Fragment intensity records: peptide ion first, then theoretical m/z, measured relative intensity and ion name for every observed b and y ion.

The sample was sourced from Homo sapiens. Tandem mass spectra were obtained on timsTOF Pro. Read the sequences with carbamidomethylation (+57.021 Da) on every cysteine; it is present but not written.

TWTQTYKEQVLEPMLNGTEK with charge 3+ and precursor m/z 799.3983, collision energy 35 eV
276.1554, 60 y2
288.1343, 57 b2
434.2245, 53 y4
445.2260, 82 y8^2
548.2675, 34 y5
583.7775, 59 b9^2
615.8235, 100 y11^2
618.2882, 18 b5
633.3117, 49 b10^2
661.3515, 49 y6
754.3750, 38 b12^2
781.3516, 57 b6
889.4448, 100 y8
940.4771, 57 y16^2
1004.5064, 54 y17^2
1018.4874, 30 y9
1055.0303, 43 y18^2
1131.5714, 17 y10
1166.5476, 17 b9
1265.6161, 27 b10

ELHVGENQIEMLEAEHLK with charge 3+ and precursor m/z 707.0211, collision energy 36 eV
260.1969, 48 y2
380.1928, 95 b3
420.2347, 70 y7^2
454.2170, 100 b8^2
479.2613, 64 b4
526.2984, 31 y4
597.3355, 52 y5
665.3253, 61 b6
726.3781, 48 y6
779.3682, 20 b7
839.4622, 97 y7
907.4268, 57 b8
970.5026, 16 y8
1020.5109, 35 b9
1099.5452, 46 y9
1149.5535, 39 b10
1212.6293, 42 y10
1280.5940, 63 b11

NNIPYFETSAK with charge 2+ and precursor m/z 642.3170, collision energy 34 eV
229.0931, 86 b2
305.1819, 51 y3
342.1772, 82 b3
406.2296, 76 y4
535.2722, 69 y5
682.3406, 23 y6
845.4039, 54 y7
942.4567, 100 y8
1055.5408, 49 y9

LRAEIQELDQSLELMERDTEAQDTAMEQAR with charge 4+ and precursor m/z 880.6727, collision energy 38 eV
420.7323, 71 b7^2
470.2722, 58 b4
477.2744, 61 b8^2
503.2572, 58 y4
525.2377, 45 y9^2
583.3562, 50 b5
598.8171, 53 b10^2
634.2977, 47 y5
642.3331, 70 b11^2
698.8752, 100 b12^2
705.3348, 53 y6
711.4148, 55 b6
763.3965, 65 b13^2
806.3825, 59 y7
840.4574, 88 b7
875.8867, 59 y15^2
921.4095, 91 y8
941.4069, 81 y16^2
953.5414, 39 b8
997.9490, 68 y17^2
1049.4680, 13 y9
1062.4702, 8 y18^2
1068.5684, 66 b9
1119.0123, 74 y19^2
1120.5051, 40 y10
1136.0679, 59 b19^2
1162.5283, 48 y20^2
1196.6270, 44 b10
1200.5892, 26 b20^2
1226.5576, 56 y21^2
1284.0710, 55 y22^2

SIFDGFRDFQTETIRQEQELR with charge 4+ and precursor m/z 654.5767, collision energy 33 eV
288.2030, 34 y2
536.2989, 95 y8^2
586.8228, 69 y9^2
701.8679, 34 y11^2
765.8972, 80 y12^2
802.4053, 38 y6
896.9448, 100 y14^2
958.5065, 32 y7
1035.9976, 32 b17^2

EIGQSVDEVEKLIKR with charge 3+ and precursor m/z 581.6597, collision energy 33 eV
416.2980, 49 y3
507.8189, 45 y8^2
515.2460, 31 b5
529.3820, 41 y4
565.3324, 56 y9^2
614.3144, 20 b6
614.8666, 29 y10^2
657.4770, 22 y5
658.3826, 100 y11^2
722.4119, 52 y12^2
750.9227, 26 y13^2
786.5196, 38 y6
885.5880, 54 y7
1014.6306, 29 y8
1129.6576, 4 y9